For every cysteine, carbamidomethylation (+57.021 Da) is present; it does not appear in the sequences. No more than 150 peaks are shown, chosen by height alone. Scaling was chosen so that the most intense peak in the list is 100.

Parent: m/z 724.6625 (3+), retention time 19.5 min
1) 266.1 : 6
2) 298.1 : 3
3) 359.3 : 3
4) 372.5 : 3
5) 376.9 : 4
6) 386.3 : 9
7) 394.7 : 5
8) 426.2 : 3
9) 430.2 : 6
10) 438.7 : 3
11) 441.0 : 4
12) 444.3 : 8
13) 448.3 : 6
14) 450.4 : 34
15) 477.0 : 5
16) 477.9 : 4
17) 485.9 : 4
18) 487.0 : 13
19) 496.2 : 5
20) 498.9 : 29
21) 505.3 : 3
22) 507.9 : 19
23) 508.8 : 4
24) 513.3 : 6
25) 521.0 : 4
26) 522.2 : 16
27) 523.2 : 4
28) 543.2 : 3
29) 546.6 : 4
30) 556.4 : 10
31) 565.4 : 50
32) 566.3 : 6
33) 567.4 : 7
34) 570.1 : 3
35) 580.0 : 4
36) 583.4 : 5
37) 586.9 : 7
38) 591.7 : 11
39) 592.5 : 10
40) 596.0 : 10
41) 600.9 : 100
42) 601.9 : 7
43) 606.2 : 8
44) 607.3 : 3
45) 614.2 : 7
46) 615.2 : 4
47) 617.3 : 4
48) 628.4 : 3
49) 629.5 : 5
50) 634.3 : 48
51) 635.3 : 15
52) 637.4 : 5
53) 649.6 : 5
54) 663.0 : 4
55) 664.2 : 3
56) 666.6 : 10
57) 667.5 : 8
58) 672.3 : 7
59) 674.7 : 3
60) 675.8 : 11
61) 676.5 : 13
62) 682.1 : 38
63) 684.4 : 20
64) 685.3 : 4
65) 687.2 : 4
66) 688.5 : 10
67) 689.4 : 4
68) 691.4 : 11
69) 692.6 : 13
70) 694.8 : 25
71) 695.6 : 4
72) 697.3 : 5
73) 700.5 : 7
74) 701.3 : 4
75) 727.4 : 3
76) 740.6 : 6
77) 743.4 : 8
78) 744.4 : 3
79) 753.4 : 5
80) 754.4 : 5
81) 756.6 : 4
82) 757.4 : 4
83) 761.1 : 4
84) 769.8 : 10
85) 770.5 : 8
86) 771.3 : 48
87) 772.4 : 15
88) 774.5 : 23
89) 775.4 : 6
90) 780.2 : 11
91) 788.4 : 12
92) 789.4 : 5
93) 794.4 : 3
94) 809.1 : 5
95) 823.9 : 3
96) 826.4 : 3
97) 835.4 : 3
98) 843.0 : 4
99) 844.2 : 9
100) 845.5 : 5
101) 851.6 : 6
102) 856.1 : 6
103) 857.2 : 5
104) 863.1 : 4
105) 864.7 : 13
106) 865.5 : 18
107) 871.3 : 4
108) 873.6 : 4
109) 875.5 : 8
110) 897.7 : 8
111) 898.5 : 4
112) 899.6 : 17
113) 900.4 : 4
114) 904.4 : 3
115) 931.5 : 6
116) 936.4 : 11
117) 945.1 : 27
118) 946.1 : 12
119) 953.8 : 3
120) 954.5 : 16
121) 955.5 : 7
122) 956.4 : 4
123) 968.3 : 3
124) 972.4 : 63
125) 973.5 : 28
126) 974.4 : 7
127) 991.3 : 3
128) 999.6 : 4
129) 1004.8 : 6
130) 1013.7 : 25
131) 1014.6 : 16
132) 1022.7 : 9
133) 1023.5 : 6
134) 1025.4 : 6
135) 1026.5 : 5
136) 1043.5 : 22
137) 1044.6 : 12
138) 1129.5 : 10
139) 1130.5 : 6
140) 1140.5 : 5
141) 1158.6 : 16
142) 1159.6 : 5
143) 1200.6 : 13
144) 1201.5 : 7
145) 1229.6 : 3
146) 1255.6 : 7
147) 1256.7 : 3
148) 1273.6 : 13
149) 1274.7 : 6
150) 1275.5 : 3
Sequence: RYQGEHKDDAPTCGICHK
Est. probability: 99%
Close rivals: none
Chemical formula: C89H138N30O30S2; Precursor error: +0.9 ppm; Bonds covered: 14 of 17
Ions assigned:
386.3,b6++
430.2,b3-H2O+
444.3,y3+
448.3,b3+
450.4,b7++
505.3,b4+
522.2,y9++
556.4,b9-H2O++
565.4,b9++
600.9,b10++
634.3,b5+
635.3,b5+ iso1
743.4,a6+
753.4,b6-H2O+
769.8,y13++
771.3,b6+
772.4,b6+ iso1
774.5,y6+
775.4,y6+ iso1
780.2,b13++
875.5,y7+
899.6,b7+
900.4,b7+ iso1
945.1,b16++
954.5,y8-H2O+
972.4,y8+
973.5,y8+ iso1
1013.7,b17++
1043.5,y9+
1044.6,y9+ iso1
1129.5,b9+
1130.5,b9+ iso1
1158.6,y10+
1159.6,y10+ iso1
1200.6,b10+
1201.5,b10+ iso1
1273.6,y11+
1274.7,y11+ iso1

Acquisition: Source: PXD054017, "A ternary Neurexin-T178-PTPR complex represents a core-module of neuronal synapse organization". The study covers Mus musculus and Rattus norvegicus. Sample details: material: brain membrane fraction; genotype: NRX3 knockout; treatment: affinity purification with anti-NRX3; method: Orbitrap Elite, CID top10. Proteins were subjected to digestion with trypsin. MS/MS fragmentation: CID. Fragments were measured at unit resolution, so match them within 0.5 m/z.